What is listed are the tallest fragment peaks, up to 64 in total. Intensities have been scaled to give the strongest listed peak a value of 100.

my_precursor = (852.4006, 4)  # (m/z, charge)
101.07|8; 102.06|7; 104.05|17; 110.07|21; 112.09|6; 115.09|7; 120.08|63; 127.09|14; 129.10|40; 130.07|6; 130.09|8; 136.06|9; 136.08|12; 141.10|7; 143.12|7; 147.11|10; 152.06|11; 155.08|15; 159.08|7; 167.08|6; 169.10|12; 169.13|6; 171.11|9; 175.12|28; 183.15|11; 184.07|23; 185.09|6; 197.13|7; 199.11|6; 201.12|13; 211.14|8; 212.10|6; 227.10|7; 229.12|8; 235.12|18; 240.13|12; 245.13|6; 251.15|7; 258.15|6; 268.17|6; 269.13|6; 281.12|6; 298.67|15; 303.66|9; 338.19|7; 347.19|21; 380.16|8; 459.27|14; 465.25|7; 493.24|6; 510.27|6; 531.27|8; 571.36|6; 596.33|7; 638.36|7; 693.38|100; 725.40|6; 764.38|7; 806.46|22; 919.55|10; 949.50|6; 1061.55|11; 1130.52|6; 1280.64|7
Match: GPNGALPHRPNSFAGAMGGS(ph)AVDDMLLPHGQVR 0.50; or GPNGALPHRPNS(ph)FAGAMGGSAVDDMLLPHGQVR 0.40
Source protein: Protein BNI4 (NCU00064, Q7RX86)
Location: 213-245
Peak assignments for the first candidate: 101.07 imm Q, 104.05 imm M, 110.07 imm H, 112.09 imm R-NH3, 120.08 imm F, 127.09 a(2)+, 143.12 int(AV-CO), 155.08 b(2)+, 171.11 int(AV), 175.12 y(1)+, 183.15 int(LP-CO), 211.14 int(LP), 212.10 int(PN), 235.12 int(PH), 245.13 int(ML), 269.13 b(3)+, 298.67 y(5)++, 347.19 y(6)++, 380.16 b(5)-NH3+, 459.27 y(4)+, 493.24 b(6)-NH3+, 510.27 b(6)+, 596.33 y(5)+, 693.38 y(6)+, 764.38 b(16)-NH3++, 806.46 y(7)+, 919.55 y(8)+, 1280.64 y(11)+

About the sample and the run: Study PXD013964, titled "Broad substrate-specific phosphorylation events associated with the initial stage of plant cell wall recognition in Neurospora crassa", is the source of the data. Source species: Neurospora crassa. Sample details: strain: FGSC 2489; genotype: wild type; medium: Vogel's salts, pre-grown on 2% sucrose; treatment: D-galacturonic acid + L-rhamnose; dose: 1 mM each; time: 2 minute; extract: IMAC phosphopeptide enrichment. Digestion protease: trypsin. What were the spectra measured on? Q Exactive.